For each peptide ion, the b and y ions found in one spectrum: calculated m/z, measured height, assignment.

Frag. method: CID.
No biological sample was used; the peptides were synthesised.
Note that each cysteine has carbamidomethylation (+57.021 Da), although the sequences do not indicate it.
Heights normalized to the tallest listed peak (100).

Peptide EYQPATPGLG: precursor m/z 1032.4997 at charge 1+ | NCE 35
343.198 11 y4
421.172 5 b3
444.245 5 y5
589.262 3 b5
612.335 67 y7
690.309 100 b6
740.394 10 y8
787.362 2 b7
844.384 4 b8
957.468 59 b9

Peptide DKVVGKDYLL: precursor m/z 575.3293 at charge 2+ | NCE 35
244.129 24 b2
245.186 8 y2
314.195 2 b6++
326.189 7 y5++
343.198 39 b3
371.708 21 b7++
404.234 2 y7++
408.249 3 y3
442.266 61 b4
453.240 15 b8++
499.287 25 b5
509.782 73 b9++
517.816 45 y9++
523.276 12 y4
627.382 21 b6
651.371 12 y5
708.393 68 y6
742.409 14 b7
807.461 100 y7
905.473 9 b8
906.529 70 y8
1018.557 22 b9

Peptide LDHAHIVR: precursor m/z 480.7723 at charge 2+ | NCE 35
175.119 6 y1
274.187 5 y2
366.177 7 b3
366.717 100 y6++
387.271 7 y3
424.230 12 y7++
437.214 11 b4
524.330 28 y4
574.273 4 b5
595.367 18 y5
687.357 4 b6
732.426 4 y6
786.426 5 b7

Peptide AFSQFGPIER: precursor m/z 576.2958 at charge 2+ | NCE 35
175.119 17 y1
219.113 22 b2
304.162 17 y2
306.145 8 b3
359.698 3 y6++
417.246 11 y3
423.727 6 y7++
434.203 19 b4
467.243 81 y8++
514.298 64 y4
540.777 22 y9++
571.320 69 y5
581.272 6 b5
638.293 28 b6
718.388 100 y6
735.346 6 b7
846.447 19 y7
848.430 11 b8
933.479 47 y8
977.473 11 b9

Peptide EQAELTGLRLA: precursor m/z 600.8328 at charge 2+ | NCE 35
203.139 26 y2
258.108 7 b2
329.146 6 b3
359.240 92 y3
458.188 11 b4
472.324 20 y4
499.767 31 b9++
529.346 100 y5
536.311 2 y10++
556.309 88 b10++
571.272 17 b5
630.393 86 y6
672.320 12 b6
729.341 3 b7
743.477 43 y7
842.425 15 b8
872.520 13 y8
943.557 23 y9
998.527 26 b9

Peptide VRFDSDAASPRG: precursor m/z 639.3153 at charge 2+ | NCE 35
256.177 4 b2
329.193 5 y3
396.188 1 b7++
403.245 2 b3
416.225 5 y4
487.262 4 y5
511.731 2 y10++
518.272 42 b4
523.749 1 b10++
558.299 100 y6
589.781 3 y11++
601.799 12 b11++
605.304 3 b5
673.326 5 y7
720.331 83 b6
760.358 44 y8
791.368 4 b7
862.405 8 b8
875.385 7 y9
949.437 14 b9
1022.454 21 y10

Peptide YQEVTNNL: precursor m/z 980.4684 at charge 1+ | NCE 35
292.129 13 b2
360.188 5 y3
421.172 29 b3
461.235 49 y4
520.240 65 b4
560.304 39 y5
621.288 35 b5
689.346 53 y6
735.331 58 b6
817.405 14 y7
849.374 100 b7

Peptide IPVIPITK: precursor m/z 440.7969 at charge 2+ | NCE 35
211.144 4 b2
310.213 2 b3
384.255 100 y7++
423.297 4 b4
458.297 5 y4
571.381 5 y5
670.450 14 y6
767.503 6 y7

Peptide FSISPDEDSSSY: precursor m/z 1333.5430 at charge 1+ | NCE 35
558.204 1 y5
647.304 4 b6
687.247 2 y6
776.346 5 b7
891.373 12 b8
899.326 100 y8
978.405 6 b9
986.359 73 y9
1065.437 8 b10
1099.443 15 y10
1152.469 13 b11
1186.475 2 y11

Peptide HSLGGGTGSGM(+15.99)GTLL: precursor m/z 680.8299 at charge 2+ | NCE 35
225.098 2 b2
245.186 13 y2
338.182 3 b3
395.204 3 b4
403.255 5 y4
452.225 3 b5
508.217 3 b12++
509.247 5 b6
550.291 25 y5
558.741 22 b13++
607.312 100 y6
610.294 16 b7
615.283 73 b14++
667.316 6 b8
694.344 5 y7
751.365 13 y8
754.348 16 b9
811.369 5 b10
852.413 3 y9
909.435 3 y10
958.405 19 b11
966.456 5 y11
1015.426 6 b12
1023.478 10 y12
1116.474 36 b13
1229.558 3 b14